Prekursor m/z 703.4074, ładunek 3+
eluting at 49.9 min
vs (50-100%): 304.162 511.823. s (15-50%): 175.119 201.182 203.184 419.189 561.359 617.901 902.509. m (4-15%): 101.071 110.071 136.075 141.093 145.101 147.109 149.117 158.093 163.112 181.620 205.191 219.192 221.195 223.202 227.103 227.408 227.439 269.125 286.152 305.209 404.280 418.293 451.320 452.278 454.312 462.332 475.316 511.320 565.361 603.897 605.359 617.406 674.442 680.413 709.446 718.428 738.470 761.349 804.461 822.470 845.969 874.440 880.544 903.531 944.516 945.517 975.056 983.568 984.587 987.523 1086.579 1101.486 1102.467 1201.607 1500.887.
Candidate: (+304.21)-LK(+304.21)D(+57.02)VLLQVDDER
Match probability: 0.50
Lower-ranked matches: another sequence or form - 0.50
Fragment ions: imm. Q (101.071), y1-NH3+ (158.093), y1+ (175.119), y2-H2O+ (286.152), y2+ (304.162), b1+ (418.293), y3+ (419.189), b3++ (511.823), b4++ (561.359), int. K(+304.21)D(+57.02) (605.359), b5++ (617.901), b6++ (674.442), b7++ (738.470), y6+ (761.349), y11++ (845.969), y7+ (874.440), y8+ (987.523), y9+ (1086.579)

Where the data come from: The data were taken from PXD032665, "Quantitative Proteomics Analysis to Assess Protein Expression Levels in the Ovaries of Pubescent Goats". Source species: Capra hircus. Conditions of this sample: strain: Anhui white goat; material: ovary; itraq mix: prepubertal and pubertal ovaries. Digestion enzyme: trypsin. What were the spectra measured on? Q Exactive HF.